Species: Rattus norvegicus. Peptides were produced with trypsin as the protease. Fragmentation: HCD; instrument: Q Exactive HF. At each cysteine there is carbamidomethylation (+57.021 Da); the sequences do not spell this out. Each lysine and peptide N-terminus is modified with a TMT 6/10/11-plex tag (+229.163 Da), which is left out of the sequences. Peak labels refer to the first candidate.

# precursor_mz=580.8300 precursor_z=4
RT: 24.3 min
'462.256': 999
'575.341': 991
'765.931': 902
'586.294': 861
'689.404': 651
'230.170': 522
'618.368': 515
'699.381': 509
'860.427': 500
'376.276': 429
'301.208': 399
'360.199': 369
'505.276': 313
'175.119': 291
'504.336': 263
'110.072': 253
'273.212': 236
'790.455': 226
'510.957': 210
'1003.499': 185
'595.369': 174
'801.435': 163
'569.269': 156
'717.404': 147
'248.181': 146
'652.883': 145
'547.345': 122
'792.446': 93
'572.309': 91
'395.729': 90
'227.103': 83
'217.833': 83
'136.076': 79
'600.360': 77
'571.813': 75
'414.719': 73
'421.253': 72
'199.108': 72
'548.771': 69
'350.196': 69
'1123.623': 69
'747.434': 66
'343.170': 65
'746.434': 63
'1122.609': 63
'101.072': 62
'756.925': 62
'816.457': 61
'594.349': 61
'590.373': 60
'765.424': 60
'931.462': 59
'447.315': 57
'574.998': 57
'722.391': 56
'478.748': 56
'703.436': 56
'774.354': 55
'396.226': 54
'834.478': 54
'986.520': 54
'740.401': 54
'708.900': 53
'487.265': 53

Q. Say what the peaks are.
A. y1 376.28, y2 504.34, y4 703.44, y6^2+ 595.37, y7^2+ 652.88, y8^2+ 717.40, y9^2+ 765.93, y9^3+ 510.96, y10^2+ 816.46, b4 618.37, b5 689.40, b6 790.46, y9-18^2+ 756.93, b4-18 600.36, a4 590.37, immonium Q 101.07, intact tag 230.17

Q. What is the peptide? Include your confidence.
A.
1. TSSLATPEDKEQAQK: 0.99

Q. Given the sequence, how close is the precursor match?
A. The theoretical m/z is 580.8295, which gives an error of +0.8 ppm.

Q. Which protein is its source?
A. Prolactin (Prl, P01237), residues 87 to 101; the same sequence is also encoded elsewhere (other genes: 1).

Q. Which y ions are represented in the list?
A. y1, y2, y4, y6, y7, y8, y9 and y10.

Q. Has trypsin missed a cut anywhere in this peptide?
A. 1 (after K10).